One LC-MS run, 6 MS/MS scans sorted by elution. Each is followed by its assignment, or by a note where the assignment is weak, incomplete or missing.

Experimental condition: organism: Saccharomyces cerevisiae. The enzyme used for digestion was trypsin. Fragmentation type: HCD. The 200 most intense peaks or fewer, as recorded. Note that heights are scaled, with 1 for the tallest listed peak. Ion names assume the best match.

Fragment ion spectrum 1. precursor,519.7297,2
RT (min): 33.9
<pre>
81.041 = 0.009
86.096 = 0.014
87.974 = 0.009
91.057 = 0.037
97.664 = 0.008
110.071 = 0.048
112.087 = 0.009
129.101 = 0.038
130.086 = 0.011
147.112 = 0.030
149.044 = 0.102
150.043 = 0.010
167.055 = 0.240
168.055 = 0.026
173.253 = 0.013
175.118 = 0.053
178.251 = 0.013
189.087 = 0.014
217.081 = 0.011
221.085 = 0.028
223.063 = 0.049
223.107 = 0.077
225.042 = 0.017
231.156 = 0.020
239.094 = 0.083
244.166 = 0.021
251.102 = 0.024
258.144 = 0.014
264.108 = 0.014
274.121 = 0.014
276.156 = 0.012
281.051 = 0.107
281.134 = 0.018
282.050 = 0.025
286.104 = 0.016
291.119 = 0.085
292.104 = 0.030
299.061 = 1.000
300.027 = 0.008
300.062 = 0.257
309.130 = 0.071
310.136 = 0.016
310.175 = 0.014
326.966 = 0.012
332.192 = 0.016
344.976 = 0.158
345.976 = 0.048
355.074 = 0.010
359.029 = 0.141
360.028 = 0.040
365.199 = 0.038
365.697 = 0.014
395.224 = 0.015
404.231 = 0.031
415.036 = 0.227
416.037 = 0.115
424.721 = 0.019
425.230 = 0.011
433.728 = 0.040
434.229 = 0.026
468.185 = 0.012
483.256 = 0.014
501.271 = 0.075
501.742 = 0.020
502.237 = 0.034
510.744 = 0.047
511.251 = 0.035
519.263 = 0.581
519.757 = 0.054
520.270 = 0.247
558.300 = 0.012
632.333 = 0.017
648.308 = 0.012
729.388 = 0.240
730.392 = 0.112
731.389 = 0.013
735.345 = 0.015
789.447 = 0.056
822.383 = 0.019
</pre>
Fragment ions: 147.11 = y(1), 332.19 = y(3), 648.31 = y(6), 735.35 = y(7), 822.38 = y(8), 217.08 = b(2), 129.10 = y(1)-H2O, 130.09 = y(1)-NH3, 286.10 = b(3)-H2O, 189.09 = a(2)
Ranking:
1) DTSSQGMANK (prob. 85%)
2) something unlisted (prob. 15%)
Molecular formula: C39H67N13O18S

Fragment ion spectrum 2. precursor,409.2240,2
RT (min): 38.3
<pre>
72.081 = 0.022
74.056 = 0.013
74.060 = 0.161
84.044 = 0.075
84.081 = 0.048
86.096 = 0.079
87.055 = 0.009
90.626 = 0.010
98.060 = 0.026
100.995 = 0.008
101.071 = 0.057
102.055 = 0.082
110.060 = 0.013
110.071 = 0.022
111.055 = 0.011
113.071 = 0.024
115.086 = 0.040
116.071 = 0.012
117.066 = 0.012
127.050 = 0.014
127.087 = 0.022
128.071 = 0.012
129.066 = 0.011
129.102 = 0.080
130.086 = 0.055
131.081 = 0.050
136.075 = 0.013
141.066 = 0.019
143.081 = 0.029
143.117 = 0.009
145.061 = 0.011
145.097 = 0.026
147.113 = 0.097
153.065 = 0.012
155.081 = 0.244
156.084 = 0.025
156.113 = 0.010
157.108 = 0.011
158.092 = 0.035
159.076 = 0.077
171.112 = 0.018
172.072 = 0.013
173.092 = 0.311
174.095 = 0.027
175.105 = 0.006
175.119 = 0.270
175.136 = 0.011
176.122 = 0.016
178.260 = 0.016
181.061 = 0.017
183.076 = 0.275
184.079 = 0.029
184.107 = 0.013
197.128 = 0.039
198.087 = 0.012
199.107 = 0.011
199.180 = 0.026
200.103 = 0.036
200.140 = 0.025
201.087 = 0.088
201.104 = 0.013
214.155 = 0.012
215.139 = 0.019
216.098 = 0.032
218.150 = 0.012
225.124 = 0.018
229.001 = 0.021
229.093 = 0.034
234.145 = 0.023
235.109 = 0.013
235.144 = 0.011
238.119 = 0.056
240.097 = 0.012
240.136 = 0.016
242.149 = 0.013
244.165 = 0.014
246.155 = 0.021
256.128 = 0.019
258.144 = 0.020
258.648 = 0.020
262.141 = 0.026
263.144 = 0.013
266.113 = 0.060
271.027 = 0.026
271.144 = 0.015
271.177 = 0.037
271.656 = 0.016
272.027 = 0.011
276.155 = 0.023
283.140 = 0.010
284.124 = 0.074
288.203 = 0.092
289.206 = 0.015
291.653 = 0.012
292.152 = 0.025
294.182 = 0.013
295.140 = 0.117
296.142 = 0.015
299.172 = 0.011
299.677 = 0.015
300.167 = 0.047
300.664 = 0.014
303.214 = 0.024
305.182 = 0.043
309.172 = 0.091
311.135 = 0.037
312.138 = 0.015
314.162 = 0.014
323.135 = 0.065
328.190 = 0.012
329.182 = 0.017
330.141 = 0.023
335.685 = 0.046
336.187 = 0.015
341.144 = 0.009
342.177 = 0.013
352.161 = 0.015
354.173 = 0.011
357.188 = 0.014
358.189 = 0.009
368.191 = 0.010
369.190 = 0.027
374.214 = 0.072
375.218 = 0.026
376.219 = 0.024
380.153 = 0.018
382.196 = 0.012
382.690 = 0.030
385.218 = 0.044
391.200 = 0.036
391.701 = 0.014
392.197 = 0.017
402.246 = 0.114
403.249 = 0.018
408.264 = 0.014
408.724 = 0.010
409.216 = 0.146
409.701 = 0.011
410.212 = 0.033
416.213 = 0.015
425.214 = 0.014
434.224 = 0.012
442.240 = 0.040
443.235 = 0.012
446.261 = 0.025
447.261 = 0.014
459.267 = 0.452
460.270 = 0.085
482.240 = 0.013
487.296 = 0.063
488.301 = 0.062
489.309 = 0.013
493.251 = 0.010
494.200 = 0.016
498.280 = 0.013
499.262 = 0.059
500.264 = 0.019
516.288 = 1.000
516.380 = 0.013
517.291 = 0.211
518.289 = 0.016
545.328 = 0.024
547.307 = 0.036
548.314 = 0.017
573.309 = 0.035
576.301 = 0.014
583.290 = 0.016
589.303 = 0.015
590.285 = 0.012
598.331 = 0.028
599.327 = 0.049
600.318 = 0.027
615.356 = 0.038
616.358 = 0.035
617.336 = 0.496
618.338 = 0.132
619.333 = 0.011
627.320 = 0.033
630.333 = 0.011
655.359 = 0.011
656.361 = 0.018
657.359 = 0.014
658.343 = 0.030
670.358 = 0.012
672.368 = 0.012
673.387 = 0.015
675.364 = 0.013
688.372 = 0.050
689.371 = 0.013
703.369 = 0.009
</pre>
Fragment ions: 147.11 = y(1), 234.15 = y(2), 305.18 = y(3), 434.22 = y(4), 547.31 = y(5), 675.36 = y(6), 143.08 = b(2), 129.10 = y(1)-H2O, 130.09 = y(1)-NH3, 416.21 = y(4)-H2O, 658.34 = y(6)-NH3, 329.18 = y(6)-H2O++, 115.09 = a(2), 84.04 = immonium E-H2O, 84.08 = immonium K-NH3, 86.10 = immonium L/I, 101.07 = immonium Q, 102.06 = immonium E, 548.31 = y(5) isotope
Ranking:
1) AAQLEASK (prob. 70%)
2) something unlisted (prob. 30%)

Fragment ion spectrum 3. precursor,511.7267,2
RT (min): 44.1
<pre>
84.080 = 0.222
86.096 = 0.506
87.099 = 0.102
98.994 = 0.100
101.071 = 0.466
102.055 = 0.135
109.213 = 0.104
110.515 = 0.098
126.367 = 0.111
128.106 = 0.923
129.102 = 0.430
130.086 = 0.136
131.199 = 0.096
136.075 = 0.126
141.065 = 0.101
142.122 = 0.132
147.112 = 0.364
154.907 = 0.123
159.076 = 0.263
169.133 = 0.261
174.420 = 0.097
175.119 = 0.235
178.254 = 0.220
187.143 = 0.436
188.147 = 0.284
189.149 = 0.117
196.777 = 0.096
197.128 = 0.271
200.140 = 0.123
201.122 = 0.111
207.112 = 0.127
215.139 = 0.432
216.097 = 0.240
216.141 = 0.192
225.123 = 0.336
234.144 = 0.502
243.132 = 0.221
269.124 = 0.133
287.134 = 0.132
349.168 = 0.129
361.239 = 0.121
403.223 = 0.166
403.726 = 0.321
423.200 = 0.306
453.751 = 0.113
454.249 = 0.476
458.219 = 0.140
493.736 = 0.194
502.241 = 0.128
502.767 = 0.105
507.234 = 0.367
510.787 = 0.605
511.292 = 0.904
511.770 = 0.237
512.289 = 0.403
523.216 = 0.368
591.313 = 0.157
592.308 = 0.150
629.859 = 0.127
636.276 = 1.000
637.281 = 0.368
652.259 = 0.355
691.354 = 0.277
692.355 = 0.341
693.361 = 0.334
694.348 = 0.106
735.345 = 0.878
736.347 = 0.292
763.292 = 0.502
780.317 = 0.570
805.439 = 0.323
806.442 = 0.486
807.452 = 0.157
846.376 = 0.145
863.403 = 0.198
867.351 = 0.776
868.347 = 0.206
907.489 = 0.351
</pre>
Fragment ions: 147.11 = y(1), 523.22 = y(4), 652.26 = y(5), 780.32 = y(6), 243.13 = b(2), 129.10 = y(1)-H2O, 130.09 = y(1)-NH3, 763.29 = y(6)-NH3, 225.12 = b(2)-H2O, 215.14 = a(2), 84.08 = immonium K-NH3, 86.10 = immonium L/I, 101.07 = immonium Q, 102.06 = immonium E, 87.10 = immonium L/I isotope
Ranking:
1) LEQENM[Oxidation]DK (prob. 80%)
2) something unlisted (prob. 20%)

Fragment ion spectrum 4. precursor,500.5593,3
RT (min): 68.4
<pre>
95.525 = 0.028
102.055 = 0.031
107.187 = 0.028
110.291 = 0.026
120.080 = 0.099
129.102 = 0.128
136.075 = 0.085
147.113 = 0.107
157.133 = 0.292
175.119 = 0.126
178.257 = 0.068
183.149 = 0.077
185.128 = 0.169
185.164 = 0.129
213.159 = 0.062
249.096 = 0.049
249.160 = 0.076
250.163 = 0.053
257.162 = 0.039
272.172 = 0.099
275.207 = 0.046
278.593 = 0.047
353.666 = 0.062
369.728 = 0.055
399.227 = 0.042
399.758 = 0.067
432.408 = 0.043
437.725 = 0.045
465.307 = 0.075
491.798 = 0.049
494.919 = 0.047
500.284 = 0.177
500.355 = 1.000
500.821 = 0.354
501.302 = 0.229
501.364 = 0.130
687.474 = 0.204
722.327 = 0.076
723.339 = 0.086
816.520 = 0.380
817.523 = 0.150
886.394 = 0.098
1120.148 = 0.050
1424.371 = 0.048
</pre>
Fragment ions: none made
Ranking: not identified

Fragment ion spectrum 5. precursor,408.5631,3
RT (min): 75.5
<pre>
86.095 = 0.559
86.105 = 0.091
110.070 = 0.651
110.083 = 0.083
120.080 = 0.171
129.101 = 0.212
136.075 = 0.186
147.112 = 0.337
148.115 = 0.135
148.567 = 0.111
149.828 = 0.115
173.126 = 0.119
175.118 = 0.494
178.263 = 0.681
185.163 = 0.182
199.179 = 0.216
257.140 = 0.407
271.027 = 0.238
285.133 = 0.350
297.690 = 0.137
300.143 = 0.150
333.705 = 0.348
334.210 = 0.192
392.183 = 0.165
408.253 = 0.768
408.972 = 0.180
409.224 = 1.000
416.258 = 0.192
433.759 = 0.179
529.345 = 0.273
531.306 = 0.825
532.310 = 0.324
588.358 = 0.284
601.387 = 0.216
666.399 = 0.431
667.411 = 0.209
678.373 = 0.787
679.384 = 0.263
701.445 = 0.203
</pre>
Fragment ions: 175.12 = y(1), 416.26 = y(3), 529.35 = y(4), 666.40 = y(5), 333.71 = y(5)++, 433.76 = y(7)++, 86.10 = immonium L/I, 110.07 = immonium H, 334.21 = y(5)++ isotope
Ranking:
1) IDESIHLQLR (prob. 90%)
Molecular formula: C53H90N16O17

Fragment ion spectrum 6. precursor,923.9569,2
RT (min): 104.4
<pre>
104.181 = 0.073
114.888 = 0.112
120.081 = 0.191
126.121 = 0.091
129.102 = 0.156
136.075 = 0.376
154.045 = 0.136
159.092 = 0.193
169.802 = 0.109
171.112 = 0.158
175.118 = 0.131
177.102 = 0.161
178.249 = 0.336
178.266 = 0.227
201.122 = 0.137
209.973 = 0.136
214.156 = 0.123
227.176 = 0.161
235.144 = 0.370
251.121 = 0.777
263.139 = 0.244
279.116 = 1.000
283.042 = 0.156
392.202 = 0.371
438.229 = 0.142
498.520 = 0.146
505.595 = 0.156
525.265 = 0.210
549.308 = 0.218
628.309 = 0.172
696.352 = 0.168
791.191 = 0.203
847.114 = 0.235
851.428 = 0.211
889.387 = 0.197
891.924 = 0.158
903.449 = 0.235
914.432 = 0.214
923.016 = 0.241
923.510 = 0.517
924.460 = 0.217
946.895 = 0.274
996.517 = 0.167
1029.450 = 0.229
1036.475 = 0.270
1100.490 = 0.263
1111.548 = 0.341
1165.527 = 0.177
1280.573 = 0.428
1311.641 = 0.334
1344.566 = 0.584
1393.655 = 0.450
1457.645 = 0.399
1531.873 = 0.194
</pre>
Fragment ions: 549.31 = y(5), 996.52 = y(9), 1111.55 = y(10), 263.14 = b(2), 1036.48 = b(9), 129.10 = y(1)-H2O, 235.14 = a(2), 136.08 = immonium Y, 159.09 = immonium W
Ranking:
1) YVSWSLDGQYVALMSK (prob. 85%)
2) something unlisted (prob. 15%)
Molecular formula: C85H127N19O25S